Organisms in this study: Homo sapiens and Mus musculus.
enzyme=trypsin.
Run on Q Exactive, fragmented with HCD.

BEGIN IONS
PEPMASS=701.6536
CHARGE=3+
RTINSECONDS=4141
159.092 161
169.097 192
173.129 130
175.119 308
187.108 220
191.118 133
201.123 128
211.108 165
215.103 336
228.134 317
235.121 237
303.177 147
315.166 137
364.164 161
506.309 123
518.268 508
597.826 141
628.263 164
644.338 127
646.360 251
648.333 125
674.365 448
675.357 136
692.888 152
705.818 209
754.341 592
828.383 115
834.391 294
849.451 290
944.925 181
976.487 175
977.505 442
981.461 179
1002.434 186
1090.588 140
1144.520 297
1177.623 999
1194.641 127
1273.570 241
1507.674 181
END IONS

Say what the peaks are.
754.341 y13 2+; 518.268 y5; 674.365 y7; 215.103 b2; 175.119 y1; 1144.520 y10; 834.391 y8; 1273.570 y11; 235.121 internal PH; 187.108 a2; 705.818 y12 2+; 1002.434 y17 2+; 1507.674 y13; 944.925 y16 2+; 981.461 y9; 364.164 internal PHE

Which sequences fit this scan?
VDFSFPHEYFC[+57.0215]GVSNAAR (confidence 0.99)